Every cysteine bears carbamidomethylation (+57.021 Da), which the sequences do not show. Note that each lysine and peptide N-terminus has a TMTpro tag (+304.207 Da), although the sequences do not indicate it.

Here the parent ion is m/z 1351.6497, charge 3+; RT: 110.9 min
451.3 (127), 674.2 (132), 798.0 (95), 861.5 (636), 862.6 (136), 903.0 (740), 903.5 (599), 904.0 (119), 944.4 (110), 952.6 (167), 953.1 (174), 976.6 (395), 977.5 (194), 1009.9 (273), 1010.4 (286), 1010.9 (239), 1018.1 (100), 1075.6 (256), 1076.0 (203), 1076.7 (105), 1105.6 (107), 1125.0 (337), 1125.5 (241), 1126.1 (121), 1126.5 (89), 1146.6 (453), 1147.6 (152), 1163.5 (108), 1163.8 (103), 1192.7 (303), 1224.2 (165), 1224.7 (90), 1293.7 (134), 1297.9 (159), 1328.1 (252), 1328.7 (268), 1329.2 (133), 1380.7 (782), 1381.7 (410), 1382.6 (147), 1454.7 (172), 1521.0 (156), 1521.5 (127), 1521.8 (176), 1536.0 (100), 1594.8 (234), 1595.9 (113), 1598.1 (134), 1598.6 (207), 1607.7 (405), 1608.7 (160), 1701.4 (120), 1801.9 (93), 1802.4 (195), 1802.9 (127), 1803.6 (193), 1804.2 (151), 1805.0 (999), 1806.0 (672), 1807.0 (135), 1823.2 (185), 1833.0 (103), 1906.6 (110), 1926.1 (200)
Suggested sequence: FCAGGSYVGEDCPQWMVPITISTSEDPNQAK
Confidence: 0.90
Calculated monoisotopic mass: 4051.9251 Da
Error: +0.5 ppm
Bond coverage: 13 of 30
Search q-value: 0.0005
Precursor neutral mass: 4051.927 Da
Order taken from the database: F1-V8, G9-C12, P13-W15, P18-I19, T20-I21, P27-A30
Fragment assignments: {"y1": 451.3, "y12++": 798.0, "y5": 861.5, "y5 13C": 862.6, "y14++": 903.0, "y15++": 952.6, "y6": 976.6, "y6 13C": 977.5, "b15++": 1009.9, "y16++": 1018.1, "b16++": 1075.6, "y7": 1105.6, "b17++": 1125.0, "b8": 1146.6, "b8 13C": 1147.6, "y8": 1192.7, "y9": 1293.7, "y10": 1380.7, "y10 13C": 1381.7, "y12": 1594.8, "y12 13C": 1595.9, "b12": 1607.7, "b12 13C": 1608.7, "y14": 1805.0, "y14 13C": 1806.0}

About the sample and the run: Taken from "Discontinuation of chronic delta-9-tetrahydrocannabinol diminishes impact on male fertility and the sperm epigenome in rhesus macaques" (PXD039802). Species sampled: Macaca mulatta. Conditions of this sample: run type: fraction series; material: seminal fluid; mixed conditions: pre-THC, moderate THC, heavy THC and post-discontinuation samples plus pooled reference. The peptides result from digestion with trypsin. The mass spectrometer was Orbitrap Fusion. Expect fragment mass errors of up to 0.5 m/z.